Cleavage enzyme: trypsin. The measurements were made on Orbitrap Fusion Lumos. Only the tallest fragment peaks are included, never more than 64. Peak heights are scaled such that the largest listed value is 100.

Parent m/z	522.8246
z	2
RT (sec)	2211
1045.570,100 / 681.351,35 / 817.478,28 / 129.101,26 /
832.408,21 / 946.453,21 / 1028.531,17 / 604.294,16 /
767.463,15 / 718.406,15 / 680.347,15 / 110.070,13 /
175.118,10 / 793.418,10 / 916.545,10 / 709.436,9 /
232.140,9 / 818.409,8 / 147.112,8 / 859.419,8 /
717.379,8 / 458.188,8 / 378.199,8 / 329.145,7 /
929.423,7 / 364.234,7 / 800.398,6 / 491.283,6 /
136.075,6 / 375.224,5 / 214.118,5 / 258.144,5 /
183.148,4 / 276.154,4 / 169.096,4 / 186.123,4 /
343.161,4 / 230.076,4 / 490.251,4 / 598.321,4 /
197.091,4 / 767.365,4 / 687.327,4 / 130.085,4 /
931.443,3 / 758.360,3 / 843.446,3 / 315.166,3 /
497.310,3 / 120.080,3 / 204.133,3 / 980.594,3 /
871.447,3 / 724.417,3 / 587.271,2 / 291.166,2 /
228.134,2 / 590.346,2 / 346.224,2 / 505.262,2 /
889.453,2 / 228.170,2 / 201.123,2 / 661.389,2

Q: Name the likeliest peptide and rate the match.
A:
- KVVGAVLSSGK: 0.99

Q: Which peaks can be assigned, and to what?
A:
- 129.101: y1-H2O
- 130.085: y1-NH3
- 147.112: y1
- 186.123: y2-H2O
- 204.133: y2
- 228.170: b2
- 291.166: y3
- 378.199: y4
- 491.283: y5
- 590.346: y6
- 661.389: y7
- 718.406: y8
- 817.478: y9
- 916.545: y10
Probably co-isolated: VNDINDVEK, 2+, precursor 523.26. Ions: b2 214.118, y2 276.154, b3 329.145, y3 375.224, y4 490.251, y5 604.294, y6 717.379, y7 832.408